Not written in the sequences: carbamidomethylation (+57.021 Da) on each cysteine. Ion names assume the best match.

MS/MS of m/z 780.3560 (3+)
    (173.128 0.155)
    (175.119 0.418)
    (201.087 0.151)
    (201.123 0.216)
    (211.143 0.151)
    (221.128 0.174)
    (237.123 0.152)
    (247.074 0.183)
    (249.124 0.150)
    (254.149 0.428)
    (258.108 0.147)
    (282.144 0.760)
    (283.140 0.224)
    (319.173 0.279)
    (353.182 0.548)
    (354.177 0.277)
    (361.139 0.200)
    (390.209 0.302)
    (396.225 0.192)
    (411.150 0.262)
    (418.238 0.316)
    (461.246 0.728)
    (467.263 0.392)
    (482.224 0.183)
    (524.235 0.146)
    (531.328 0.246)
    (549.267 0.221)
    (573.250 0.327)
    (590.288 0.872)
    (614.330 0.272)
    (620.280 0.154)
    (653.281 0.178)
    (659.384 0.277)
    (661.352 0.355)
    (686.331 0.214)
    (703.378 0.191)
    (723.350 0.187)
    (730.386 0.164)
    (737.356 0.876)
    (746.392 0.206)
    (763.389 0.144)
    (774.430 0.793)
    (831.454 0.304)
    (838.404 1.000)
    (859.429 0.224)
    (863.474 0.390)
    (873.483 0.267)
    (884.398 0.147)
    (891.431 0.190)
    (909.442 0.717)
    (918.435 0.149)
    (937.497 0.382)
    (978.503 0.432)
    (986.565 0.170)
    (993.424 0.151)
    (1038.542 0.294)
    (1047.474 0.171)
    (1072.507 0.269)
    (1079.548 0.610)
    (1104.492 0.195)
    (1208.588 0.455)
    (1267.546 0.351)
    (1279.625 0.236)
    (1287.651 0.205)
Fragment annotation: y1 (175.119), y3 (319.173), y4 (390.209), y5 (461.246), y6 (590.288), y7 (737.356), y8 (838.404), y9 (909.442), y10 (1072.507), b2 (247.074), b9 (1047.474), b9^2 (524.235), b10 (1104.492), b11 (1267.546), y9-H2O (891.431), AEG internal (258.108)
Candidates: {"MDEETLKAEGYYATFEAAGSR": "almost certain"}
Modified residues: none
Chemical formula: C101H151N25O37S
Bond coverage: 12 of 20
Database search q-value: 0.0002
Neutral mass: 2338.046 Da
Residues whose order the peaks leave open: M1-D2, E3-E9, G19-S20

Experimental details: The sample: organism: Synechococcus; treatment: uninfected. Digestion: trypsin. Setup: Q Exactive, HCD.